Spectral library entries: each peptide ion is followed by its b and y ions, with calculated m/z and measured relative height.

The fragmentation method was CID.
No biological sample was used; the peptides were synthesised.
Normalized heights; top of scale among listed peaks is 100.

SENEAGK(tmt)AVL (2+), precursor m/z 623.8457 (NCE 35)
558.298(100) <b9^2>
508.764(24) <b8^2>
716.487(19) <y5>
787.524(15) <y6>
945.484(11) <b7>
1016.521(10) <b8>
515.808(9) <y8^2>
531.205(9) <b5>
473.246(8) <b7^2>
460.167(6) <b4>
231.170(4) <y2>
588.226(4) <b6>
580.330(3) <y9^2>
659.465(3) <y4>
302.207(2) <y3>
331.125(2) <b3>
458.787(2) <y7^2>
916.567(2) <y7>
1030.609(1) <y8>

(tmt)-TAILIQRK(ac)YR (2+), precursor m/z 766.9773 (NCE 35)
515.339(100) <b3>
1358.836(95) <b9>
679.922(92) <b9^2>
628.423(87) <b4>
402.255(64) <b2>
741.507(60) <b5>
1025.667(44) <b7>
508.288(43) <y3>
869.566(33) <b6>
331.218(31) <b1>
598.390(28) <b8^2>
601.872(25) <y9^2>
513.337(24) <b7^2>
1018.616(21) <y7>
664.389(20) <y4>
509.811(19) <y7^2>
905.532(18) <y6>
1131.700(13) <y8>
1195.772(13) <b8>
1202.737(13) <y9>
792.448(12) <y5>
338.182(11) <y2>
566.353(9) <y8^2>
453.269(6) <y6^2>

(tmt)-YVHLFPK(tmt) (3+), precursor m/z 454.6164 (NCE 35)
473.328(100) <y2>
371.726(90) <b4^2>
445.260(79) <b5^2>
315.184(43) <b3^2>
629.361(20) <b3>
620.397(18) <y3>
237.168(12) <y2^2>
310.702(7) <y3^2>
376.276(6) <y1>
742.445(6) <b4>
492.302(4) <b2>
889.513(3) <b5>
733.481(2) <y4>
435.774(1) <y5^2>
493.787(1) <b6^2>

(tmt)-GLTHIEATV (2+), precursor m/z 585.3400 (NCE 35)
476.277(100) <b7^2>
440.758(60) <b6^2>
526.801(56) <b8^2>
751.466(25) <b5>
638.382(23) <b4>
376.237(20) <b5^2>
319.695(15) <b4^2>
880.509(7) <b6>
501.323(5) <b3>
219.134(3) <y2>
419.214(3) <y4>
532.298(3) <y5>
951.546(3) <b7>
669.357(2) <y6>
400.276(1) <b2>

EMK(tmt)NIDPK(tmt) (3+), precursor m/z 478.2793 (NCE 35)
588.355(100) <y3>
423.241(85) <b5^2>
473.328(84) <y2>
237.168(30) <y2^2>
376.276(27) <y1>
294.681(10) <y3^2>
366.699(10) <b4^2>
586.874(10) <y6^2>
618.348(9) <b3>
408.245(6) <y5^2>
701.440(6) <y4>
732.391(6) <b4>
652.394(5) <y7^2>
960.502(5) <b6>
351.223(4) <y4^2>
261.090(3) <b2>
529.281(3) <b7^2>
845.475(2) <b5>

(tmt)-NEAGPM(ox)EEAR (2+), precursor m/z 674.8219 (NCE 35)
246.156(100) <y2>
473.256(100) <b2>
1103.488(100) <b8>
544.293(50) <b3>
601.314(50) <b4>
876.388(50) <y8>

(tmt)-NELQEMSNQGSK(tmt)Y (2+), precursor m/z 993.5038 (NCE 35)
902.967(100) <b12^2>
843.441(93) <b5>
1143.567(70) <y8>
1012.526(66) <y7>
714.398(63) <b4>
473.256(57) <b2>
1272.609(55) <y9>
683.393(54) <y4>
586.340(48) <b3>
1513.752(42) <y11>
974.481(41) <b6>
1400.668(36) <y10>
925.494(35) <y6>
1303.615(32) <b9>
1175.556(25) <b8>
811.451(23) <y5>
1061.513(22) <b7>
626.371(20) <y3>
539.339(19) <y2>
344.213(16) <b1>
1447.668(15) <b11>
1642.794(15) <y12>
1360.636(12) <b10>
821.901(4) <y12^2>
572.287(2) <y8^2>
636.808(2) <y9^2>
700.838(2) <y10^2>

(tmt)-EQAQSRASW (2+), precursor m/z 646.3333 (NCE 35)
465.254(100) <b6^2>
544.288(80) <b8^2>
686.367(61) <b4>
487.271(56) <b2>
933.454(56) <y8>
359.213(46) <b1>
558.308(36) <b3>
805.395(33) <y7>
773.399(22) <b5>
606.299(18) <y5>
292.129(17) <y2>
500.772(16) <b7^2>
734.358(12) <y6>
205.097(8) <y1>
519.267(8) <y4>
1087.569(3) <b8>
929.500(2) <b6>
1000.537(2) <b7>
363.166(1) <y3>
403.201(1) <y7^2>

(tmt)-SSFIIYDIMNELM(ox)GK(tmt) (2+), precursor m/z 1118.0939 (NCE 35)
1055.561(100) <b7>
664.387(72) <b4>
777.471(61) <b5>
1067.543(48) <y7>
1180.627(48) <y8>
1458.717(39) <y10>
551.303(35) <b3>
940.534(35) <b6>
1168.645(33) <b8>
1571.801(28) <y11>
936.502(24) <y6>
1295.654(24) <y9>
1299.686(24) <b9>
1542.771(20) <b11>
433.297(17) <y2>
1655.855(15) <b12>
376.276(13) <y1>
693.417(11) <y4>
822.459(11) <y5>
404.234(9) <b2>
580.333(7) <y3>
1413.729(7) <b10>
1684.885(7) <y12>
1802.891(7) <b13>
534.275(4) <y7^2>
959.996(4) <y14^2>
1859.912(4) <b14>
842.946(2) <y12^2>
1831.953(2) <y13>
1918.986(2) <y14>

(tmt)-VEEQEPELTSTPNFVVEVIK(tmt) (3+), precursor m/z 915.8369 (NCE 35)
376.276(100) <y1>
489.360(85) <y2>
1273.772(74) <y9>
844.425(70) <b5>
717.471(52) <y4>
816.539(48) <y5>
1472.732(44) <b11>
1016.064(41) <y16^2>
588.428(37) <y3>
1080.094(33) <y17^2>
1070.520(30) <b7>
1183.604(30) <b8>
1284.652(26) <b9>
687.913(15) <y10^2>
715.382(11) <b4>
903.017(11) <y14^2>
1062.676(11) <y7>
1371.684(11) <b10>
1374.819(11) <y10>
359.239(7) <y4^2>
458.281(7) <b2>
587.324(7) <b3>
781.953(7) <y12^2>
1176.719(7) <y8>
1461.851(7) <y11>
1675.983(7) <y13>
731.429(4) <y11^2>
838.495(4) <y13^2>
1562.899(4) <y12>

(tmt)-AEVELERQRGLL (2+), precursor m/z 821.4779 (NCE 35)
755.931(100) <b11^2>
771.445(92) <b5>
742.468(62) <y6>
900.488(28) <b6>
699.389(24) <b10^2>
671.378(21) <y11^2>
658.361(20) <b4>
984.595(15) <y8>
606.857(13) <y10^2>
430.250(11) <b2>
528.798(10) <b7^2>
529.318(8) <b3>
1056.589(8) <b7>
1212.706(7) <y10>
301.207(6) <b1>
586.367(6) <y5>
458.309(5) <y4>
592.827(4) <b8^2>
492.801(3) <y8^2>
557.322(3) <y9^2>
871.511(3) <y7>
1113.637(3) <y9>
1184.647(3) <b8>
371.738(2) <y6^2>
1341.749(2) <y11>
302.207(1) <y3>

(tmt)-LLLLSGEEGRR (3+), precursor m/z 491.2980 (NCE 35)
569.422(100) <b3>
649.388(50) <b10^2>
682.506(41) <b4>
456.338(36) <b2>
259.146(35) <y4^2>
194.624(24) <y3^2>
395.694(18) <y7^2>
343.254(15) <b1>
565.320(15) <y10^2>
352.178(14) <y6^2>
955.603(14) <b7>
175.119(13) <y1>
388.242(11) <y3>
769.539(11) <b5>
452.236(10) <y8^2>
1084.645(9) <b8>
508.778(8) <y9^2>
517.284(8) <y4>
826.560(7) <b6>
790.380(6) <y7>
703.348(5) <y6>
323.667(3) <y5^2>
646.327(2) <y5>
1141.667(2) <b9>
331.220(1) <y2>
903.464(1) <y8>

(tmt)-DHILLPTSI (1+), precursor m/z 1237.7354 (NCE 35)
821.508(100) <b5>
708.424(50) <b4>
595.340(22) <b3>
482.256(9) <b2>
1106.641(8) <b8>
893.545(6) <y8>
1019.609(3) <b7>
918.561(1) <b6>